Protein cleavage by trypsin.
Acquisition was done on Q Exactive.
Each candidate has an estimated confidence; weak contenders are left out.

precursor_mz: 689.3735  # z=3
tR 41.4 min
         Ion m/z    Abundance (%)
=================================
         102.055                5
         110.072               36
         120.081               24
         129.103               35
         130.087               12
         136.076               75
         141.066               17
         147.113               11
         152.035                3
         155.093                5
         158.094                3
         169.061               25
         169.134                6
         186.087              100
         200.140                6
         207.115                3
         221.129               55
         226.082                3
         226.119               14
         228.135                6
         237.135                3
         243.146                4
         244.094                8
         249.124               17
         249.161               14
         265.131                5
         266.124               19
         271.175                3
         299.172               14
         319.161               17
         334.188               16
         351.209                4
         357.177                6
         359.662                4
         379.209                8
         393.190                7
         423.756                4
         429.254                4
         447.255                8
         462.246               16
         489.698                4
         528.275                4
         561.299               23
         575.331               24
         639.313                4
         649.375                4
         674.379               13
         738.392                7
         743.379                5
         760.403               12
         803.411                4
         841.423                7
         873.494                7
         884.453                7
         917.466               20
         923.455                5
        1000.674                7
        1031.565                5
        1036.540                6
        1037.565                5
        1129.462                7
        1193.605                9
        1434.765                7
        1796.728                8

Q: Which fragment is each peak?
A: 147.113: y1 +K | 319.161: y3 +GD | 447.255: y4 +K | 561.299: y5 +N | 674.379: y6 +I | 803.411: y7 +E | 917.466: y8 +N | 1193.605: y10 +YI | 1434.765: y12 +QI | 186.087: b2 +AN | 299.172: b3 +L | 760.403: b7 | 873.494: b8 +I | 1036.540: b9 +Y | 575.331: b10++ +I | 129.103: y1-H2O | 130.087: y1-NH3 | 429.254: y4-H2O | 169.061: b2-NH3 | 743.379: b7-NH3 | 158.094: a2 | 271.175: a3 | 200.140: internal-NL-CO | 226.082: internal-NE-H2O | 228.135: internal-NL | 237.135: internal-VH | 243.146: internal-NK | 244.094: internal-NE | 266.124: internal-HQ | 334.188: internal-PVH | 357.177: internal-INE | 379.209: internal-HQI | 462.246: internal-PVHQ | 738.392: internal-PVHQIY | 102.055: immonium E | 110.072: immonium H | 136.076: immonium Y

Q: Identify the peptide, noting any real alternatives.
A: ANLPVHQIYINEINKGDK
Assignment confidence: 99%

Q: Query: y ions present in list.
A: y1, y3, y4, y5, y6, y7, y8, y10 and y12.

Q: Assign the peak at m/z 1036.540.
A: The ion at m/z 1036.540 is b9, corresponding to the first 9 residues (ANLPVHQIY), charge 1+.